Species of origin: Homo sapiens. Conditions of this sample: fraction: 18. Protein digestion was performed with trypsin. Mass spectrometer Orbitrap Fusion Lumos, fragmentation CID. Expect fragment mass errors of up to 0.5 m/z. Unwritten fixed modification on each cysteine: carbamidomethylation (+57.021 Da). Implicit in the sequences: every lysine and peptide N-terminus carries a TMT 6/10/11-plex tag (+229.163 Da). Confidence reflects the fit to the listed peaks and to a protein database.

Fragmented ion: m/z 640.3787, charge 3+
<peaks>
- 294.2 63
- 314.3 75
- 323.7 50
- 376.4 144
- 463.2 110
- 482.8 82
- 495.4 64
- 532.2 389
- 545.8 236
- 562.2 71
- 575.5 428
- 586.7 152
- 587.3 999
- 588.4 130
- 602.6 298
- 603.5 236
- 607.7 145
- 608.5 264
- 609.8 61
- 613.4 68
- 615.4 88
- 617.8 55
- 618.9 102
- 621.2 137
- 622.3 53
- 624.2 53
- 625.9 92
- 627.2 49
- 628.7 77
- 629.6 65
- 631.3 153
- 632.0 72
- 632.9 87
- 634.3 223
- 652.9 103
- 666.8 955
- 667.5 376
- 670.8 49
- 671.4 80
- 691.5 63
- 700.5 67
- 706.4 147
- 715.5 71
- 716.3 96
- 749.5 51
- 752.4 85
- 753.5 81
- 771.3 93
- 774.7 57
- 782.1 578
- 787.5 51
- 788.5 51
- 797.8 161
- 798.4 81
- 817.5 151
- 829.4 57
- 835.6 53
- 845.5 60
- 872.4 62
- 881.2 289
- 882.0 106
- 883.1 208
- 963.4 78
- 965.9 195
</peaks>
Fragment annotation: 376.4 y1 +K; 587.3 y3 +PN; 294.2 y3 2+; 716.3 y4 +E; 829.4 y5 +L; 495.4 b5 2+; 545.8 b6 2+ +T; 602.6 b7 2+ +L; 666.8 b8 2+ +E; 715.5 b9 2+ +P; 706.4 b9-H2O 2+; 588.4 y3 isotope
First choice: SKPSMTLEPNK
Confidence: almost certain
Modified residues: only the fixed ones
Chemical formula: C76[13C]12H150N17[15N]3O24S
Theoretical neutral mass: 1918.1166 Da
Intensity explained: 33%
Cleavages seen: 6 of 10
Peptide ends: one end was not made by the enzyme